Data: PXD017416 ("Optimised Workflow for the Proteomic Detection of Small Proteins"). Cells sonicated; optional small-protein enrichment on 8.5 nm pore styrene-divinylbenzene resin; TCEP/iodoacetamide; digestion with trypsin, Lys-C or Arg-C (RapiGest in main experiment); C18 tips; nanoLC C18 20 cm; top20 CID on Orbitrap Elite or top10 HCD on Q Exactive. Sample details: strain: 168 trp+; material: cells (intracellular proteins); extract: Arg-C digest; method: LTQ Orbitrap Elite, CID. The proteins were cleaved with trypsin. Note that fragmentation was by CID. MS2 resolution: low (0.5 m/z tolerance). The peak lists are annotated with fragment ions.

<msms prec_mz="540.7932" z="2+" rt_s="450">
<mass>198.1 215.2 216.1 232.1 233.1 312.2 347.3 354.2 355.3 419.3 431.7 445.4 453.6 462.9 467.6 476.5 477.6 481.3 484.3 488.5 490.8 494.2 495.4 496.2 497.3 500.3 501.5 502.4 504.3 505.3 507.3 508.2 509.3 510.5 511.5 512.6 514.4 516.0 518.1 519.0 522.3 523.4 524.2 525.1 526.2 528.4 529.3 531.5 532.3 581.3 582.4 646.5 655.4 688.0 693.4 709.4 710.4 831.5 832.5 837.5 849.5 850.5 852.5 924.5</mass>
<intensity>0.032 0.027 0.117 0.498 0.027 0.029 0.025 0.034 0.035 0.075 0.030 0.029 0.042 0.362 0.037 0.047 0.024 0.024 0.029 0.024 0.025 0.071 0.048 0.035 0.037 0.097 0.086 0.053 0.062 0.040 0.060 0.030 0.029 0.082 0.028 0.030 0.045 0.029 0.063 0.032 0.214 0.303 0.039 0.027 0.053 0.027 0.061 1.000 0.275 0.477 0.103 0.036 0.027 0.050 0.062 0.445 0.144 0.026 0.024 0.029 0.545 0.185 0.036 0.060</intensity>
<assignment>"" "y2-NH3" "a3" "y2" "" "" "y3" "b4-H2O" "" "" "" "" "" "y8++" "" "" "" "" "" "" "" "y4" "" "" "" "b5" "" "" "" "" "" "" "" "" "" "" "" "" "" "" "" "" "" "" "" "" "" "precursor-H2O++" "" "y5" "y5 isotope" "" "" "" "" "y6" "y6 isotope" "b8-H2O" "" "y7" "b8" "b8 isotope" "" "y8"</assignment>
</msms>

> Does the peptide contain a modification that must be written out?
No.

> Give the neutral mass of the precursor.
Neutral mass = 2 × (m/z − 1.00728) = 1079.572 Da.

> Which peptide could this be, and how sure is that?
GVSKKSFDGR, probability 0.99